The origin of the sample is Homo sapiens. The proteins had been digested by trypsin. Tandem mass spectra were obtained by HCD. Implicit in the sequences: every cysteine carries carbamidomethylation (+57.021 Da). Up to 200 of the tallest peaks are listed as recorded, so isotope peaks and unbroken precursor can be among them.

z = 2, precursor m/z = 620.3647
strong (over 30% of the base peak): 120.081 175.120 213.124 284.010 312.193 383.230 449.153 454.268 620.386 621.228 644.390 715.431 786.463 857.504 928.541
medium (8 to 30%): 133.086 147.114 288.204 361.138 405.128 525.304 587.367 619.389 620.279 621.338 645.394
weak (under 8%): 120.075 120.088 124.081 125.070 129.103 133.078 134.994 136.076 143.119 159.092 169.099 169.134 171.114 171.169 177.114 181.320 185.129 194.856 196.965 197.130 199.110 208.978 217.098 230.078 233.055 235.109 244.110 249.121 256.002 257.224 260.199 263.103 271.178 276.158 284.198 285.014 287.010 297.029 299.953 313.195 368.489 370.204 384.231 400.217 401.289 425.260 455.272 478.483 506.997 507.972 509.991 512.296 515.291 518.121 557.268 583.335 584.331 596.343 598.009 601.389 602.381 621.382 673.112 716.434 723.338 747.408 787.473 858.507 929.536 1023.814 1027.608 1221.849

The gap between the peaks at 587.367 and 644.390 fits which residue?
A residue mass of 57.021, that of glycine (G), matches the observed gap of 57.023.

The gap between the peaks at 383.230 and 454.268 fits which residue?
The observed gap, 71.038, agrees with the residue mass of alanine (A), 71.037.

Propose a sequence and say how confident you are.
1) [Acetyl]-AVVAAAAGWLLR, 0.99

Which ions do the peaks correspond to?
143.119 internal VA-28, 159.092 W immonium, 171.114 internal VA, 175.120 y(1), 185.129 a(2), 213.124 b(2), 244.110 internal GW, 271.178 y(2)-17, 284.198 a(3), 288.204 y(2), 312.193 b(3), 313.195 b(3) 13C, 383.230 b(4), 384.231 b(4) 13C, 401.289 y(3), 454.268 b(5), 455.272 b(5) 13C, 525.304 b(6), 587.367 y(4), 596.343 b(7), 644.390 y(5), 645.394 y(5) 13C, 715.431 y(6), 716.434 y(6) 13C, 786.463 y(7), 787.473 y(7) 13C, 857.504 y(8), 858.507 y(8) 13C, 928.541 y(9), 929.536 y(9) 13C, 1027.608 y(10)

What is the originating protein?
2-oxoisovalerate dehydrogenase subunit beta, mitochondrial (BCKDHB, P21953), residues 2 to 13.